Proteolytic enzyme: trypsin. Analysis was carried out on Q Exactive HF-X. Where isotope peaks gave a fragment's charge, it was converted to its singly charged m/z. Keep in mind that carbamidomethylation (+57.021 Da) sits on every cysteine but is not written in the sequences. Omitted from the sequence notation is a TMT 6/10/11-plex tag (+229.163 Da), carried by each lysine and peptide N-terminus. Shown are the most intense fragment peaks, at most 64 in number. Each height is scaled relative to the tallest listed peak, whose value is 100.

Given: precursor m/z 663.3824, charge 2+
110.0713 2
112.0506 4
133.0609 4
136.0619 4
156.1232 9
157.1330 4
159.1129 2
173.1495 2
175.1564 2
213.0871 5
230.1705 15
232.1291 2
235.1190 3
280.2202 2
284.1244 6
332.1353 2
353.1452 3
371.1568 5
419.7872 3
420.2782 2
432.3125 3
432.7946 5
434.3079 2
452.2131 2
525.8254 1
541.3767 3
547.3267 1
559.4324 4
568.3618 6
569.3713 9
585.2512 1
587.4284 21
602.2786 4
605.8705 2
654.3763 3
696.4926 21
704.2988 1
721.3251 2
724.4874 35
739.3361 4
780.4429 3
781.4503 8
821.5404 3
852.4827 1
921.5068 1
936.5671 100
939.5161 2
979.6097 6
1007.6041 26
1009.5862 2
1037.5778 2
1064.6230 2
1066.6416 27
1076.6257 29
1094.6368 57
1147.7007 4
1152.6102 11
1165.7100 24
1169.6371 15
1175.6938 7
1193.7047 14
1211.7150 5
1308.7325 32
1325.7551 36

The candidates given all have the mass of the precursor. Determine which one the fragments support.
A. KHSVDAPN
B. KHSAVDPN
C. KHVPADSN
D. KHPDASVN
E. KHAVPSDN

D, i.e. KHPDASVN. Matched b and y ions: 6 for A, 6 for B, 6 for C, 11 for D and 6 for E.

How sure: confident, 99%
Peaks accounted for: {"133.0609": "y_1", "232.1291": "y_2", "602.2786": "y_6", "739.3361": "y_7", "587.4284": "b_1", "724.4874": "b_2", "821.5404": "b_3", "936.5671": "b_4", "1007.6041": "b_5", "1094.6368": "b_6", "1193.7047": "b_7", "585.2512": "y_6-NH3", "721.3251": "y_7-H2O", "1076.6257": "b_6-H2O", "1175.6938": "b_7-H2O", "559.4324": "a_1", "696.4926": "a_2", "979.6097": "a_5", "1066.6416": "a_6", "1165.7100": "a_7", "654.3763": "p-H2O^2", "1325.7551": "p", "213.0871": "internal-PD", "235.1190": "internal-HP", "284.1244": "internal-PDA", "371.1568": "internal-PDAS", "110.0713": "Imm-H", "230.1705": "tag ion"}